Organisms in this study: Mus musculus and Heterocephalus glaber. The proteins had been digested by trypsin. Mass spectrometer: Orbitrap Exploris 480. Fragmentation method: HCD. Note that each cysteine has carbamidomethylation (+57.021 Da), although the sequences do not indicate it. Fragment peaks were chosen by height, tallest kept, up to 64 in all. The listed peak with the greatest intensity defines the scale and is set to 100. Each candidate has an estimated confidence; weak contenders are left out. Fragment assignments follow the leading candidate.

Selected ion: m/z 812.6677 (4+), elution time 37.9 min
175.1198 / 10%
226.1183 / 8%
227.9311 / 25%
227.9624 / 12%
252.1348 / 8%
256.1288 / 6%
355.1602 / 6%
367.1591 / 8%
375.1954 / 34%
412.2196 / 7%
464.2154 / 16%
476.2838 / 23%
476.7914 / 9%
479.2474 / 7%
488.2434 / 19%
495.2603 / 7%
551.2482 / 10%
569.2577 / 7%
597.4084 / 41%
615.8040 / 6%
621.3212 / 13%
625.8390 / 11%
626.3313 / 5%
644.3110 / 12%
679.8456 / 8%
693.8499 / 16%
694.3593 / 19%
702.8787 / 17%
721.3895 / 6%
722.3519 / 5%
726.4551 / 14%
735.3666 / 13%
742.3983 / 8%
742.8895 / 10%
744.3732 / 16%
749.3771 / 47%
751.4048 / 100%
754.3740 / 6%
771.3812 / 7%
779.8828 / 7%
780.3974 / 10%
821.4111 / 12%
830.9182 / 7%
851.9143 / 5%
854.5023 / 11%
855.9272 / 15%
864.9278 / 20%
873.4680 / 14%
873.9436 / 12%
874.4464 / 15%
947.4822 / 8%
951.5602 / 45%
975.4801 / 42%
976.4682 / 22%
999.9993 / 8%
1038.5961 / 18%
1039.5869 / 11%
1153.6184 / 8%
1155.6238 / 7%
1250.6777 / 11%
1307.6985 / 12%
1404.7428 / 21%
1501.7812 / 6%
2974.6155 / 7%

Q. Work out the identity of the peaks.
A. 175.12 y1 +R, 597.41 y5, 726.46 y6 +E, 854.50 y7 +Q, 951.56 y8 +P, 476.28 y8++, 1038.60 y9 +S, 1153.62 y10 +D, 1250.68 y11 +P, 625.84 y11++, 1307.70 y12 +G, 1404.74 y13 +P, 702.88 y13++, 1501.78 y14 +P, 751.40 y14++, 479.25 b4, 621.32 b6 +AA, 749.38 b7 +Q, 375.20 b7++, 975.48 b9 +PE, 488.24 b9++, 615.80 b12++ +PGT, 644.31 b13++ +G, 693.85 b14++ +V, 744.37 b15++ +T, 779.88 b16++ +A, 873.94 b18++ +TS, 694.36 y13-NH3++, 742.40 y14-H2O++, 742.89 y14-NH3++, 735.37 b15-H2O++, 771.38 b16-NH3++, 821.41 b17-H2O++, 864.93 b18-H2O++, 721.39 a7, 947.48 a9, 226.12 internal-QP, 252.13 internal-PPG, 256.13 internal-PGT, 355.16 internal-QPE, 367.16 internal-PGPD, 412.22 internal-PGTGV, 464.22 internal-PPGPD, 551.25 internal-PPGPDS, 874.45 b18++ isotope

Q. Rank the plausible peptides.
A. HRGQAAQPEPGTGVTATSPPGPDSPQEPLVLR
Assignment confidence: almost certain, 99%

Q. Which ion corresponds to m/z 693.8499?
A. The peak at m/z 693.8499 is the ion b14++, which here means the first 14 residues (HRGQAAQPEPGTGV), charge 2+.

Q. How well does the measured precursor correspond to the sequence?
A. The computed m/z is 812.6668; the error is therefore +1.1 ppm.